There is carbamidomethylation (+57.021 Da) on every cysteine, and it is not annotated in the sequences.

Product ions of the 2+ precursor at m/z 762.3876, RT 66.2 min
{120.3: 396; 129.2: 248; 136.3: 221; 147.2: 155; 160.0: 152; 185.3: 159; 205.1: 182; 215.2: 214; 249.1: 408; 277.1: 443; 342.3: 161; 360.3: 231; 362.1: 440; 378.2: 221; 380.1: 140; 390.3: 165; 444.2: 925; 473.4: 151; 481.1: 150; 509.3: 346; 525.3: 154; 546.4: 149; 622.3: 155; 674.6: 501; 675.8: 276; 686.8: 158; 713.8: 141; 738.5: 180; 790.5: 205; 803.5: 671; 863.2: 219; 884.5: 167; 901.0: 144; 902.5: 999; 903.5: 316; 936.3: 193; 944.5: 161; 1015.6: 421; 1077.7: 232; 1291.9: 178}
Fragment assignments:
ion	m/z
y1 +K	147.2
y4 +PVT	444.2
y6 +TE	674.6
y7 +E	803.5
y8 +V	902.5
y9 +I	1015.6
y11 +FE	1291.9
b4	509.3
b5 +I	622.3
y1-H2O	129.2
y8-H2O	884.5
b2-H2O	215.2
b3-H2O	362.1
a2	205.1
Imm-F	120.3
y6 13C	675.8
y8 13C	903.5
Top candidate: MTFEIVETEPVTK (0.99)
Modifications: none; Mass error: +1.1 ppm; Matched intensity: 59%; Backbone bonds with an ion: 7 of 12; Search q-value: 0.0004; Taxon: Methylorubrum extorquens; Neutral mass: 1522.761 Da; Stretches of unproven order: M1-T2, F3-E4, T8-E9, P10-T12

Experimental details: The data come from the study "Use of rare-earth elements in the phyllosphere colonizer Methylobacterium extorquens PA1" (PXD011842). Source species: Methylorubrum extorquens PA1. Experimental condition: strain: PA1; material: bacterial cells. Protease: trypsin. Instrument = Orbitrap Fusion; fragmentation = HCD. Expect fragment mass errors of up to 0.5 m/z.